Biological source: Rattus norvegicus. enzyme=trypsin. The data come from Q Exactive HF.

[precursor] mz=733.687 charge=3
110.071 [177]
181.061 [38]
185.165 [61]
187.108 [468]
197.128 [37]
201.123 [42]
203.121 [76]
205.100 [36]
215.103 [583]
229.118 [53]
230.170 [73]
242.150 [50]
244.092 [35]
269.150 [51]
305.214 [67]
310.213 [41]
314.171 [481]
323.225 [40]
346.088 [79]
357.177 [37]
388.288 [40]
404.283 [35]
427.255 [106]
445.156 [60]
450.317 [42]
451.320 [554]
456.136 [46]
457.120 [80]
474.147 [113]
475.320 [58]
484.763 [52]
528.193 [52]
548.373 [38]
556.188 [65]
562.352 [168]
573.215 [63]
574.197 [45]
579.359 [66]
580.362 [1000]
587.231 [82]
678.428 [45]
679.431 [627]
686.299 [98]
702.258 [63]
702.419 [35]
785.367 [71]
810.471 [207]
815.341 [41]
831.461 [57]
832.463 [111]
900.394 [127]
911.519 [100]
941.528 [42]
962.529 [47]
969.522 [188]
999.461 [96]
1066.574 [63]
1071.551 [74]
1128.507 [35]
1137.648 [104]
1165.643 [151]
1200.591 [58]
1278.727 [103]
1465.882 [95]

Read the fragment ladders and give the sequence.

Precursor m/z 733.687, charge 3+, neutral mass 2198.039 Da.

From a start of water plus a proton (19.018), the y ions read from the C-terminal end:
y1 451.320: +432.302 = K(+304.21)
y2 580.362: +129.042 = E
y3 679.431: +99.069 = V
y4 810.471: +131.040 = M
y5 911.519: +101.048 = T
y6 1071.551: +160.032 = C(+57.02)
y7 1200.591: +129.040 = E
The last y ion falls 998.46 short of MH+, which corresponds to residues left unassigned

b series, N-terminal end first, starting from the mass of a proton (1.007):
b2 215.103: +214.096 = maybe D + V; order not shown
b3 314.171: +99.068 = V
b4 427.255: +113.084 = L/I
b(n) 785.367: +358.112 = residues left unassigned
b(n) 900.394: +115.027 = D
b(n) 999.461: +99.067 = V
b(n) 1128.507: +129.046 = E

Putting the steps together: [gap 214.096]VL[gap 358.112]DVEC[Carbamidomethyl]TMVEK[TMTpro]. This is not a full sequence. Each L may be isoleucine.

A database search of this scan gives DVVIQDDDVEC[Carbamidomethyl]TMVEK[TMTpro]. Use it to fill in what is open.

Gap 214.096 -> DV (214.095)
Gap 358.112 -> QDD (358.112)
Total: 2198.041 Da calculated, 2198.039 Da from the precursor.

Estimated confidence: firm
Fragment annotation: [(451.320, "y1"), (580.362, "y2"), (679.431, "y3"), (810.471, "y4"), (911.519, "y5"), (1071.551, "y6"), (1200.591, "y7"), (215.103, "b2"), (314.171, "b3"), (427.255, "b4"), (785.367, "b7"), (900.394, "b8"), (999.461, "b9"), (1128.507, "b10"), (562.352, "y2-18"), (187.108, "a2"), (201.123, "int(VE-28)"), (229.118, "int(VE)"), (242.150, "int(IQ)"), (244.092, "int(QD)"), (346.088, "int(DDD)"), (357.177, "int(IQD)"), (445.156, "int(DDDV)"), (474.147, "int(QDDD)"), (305.214, "intact tag")]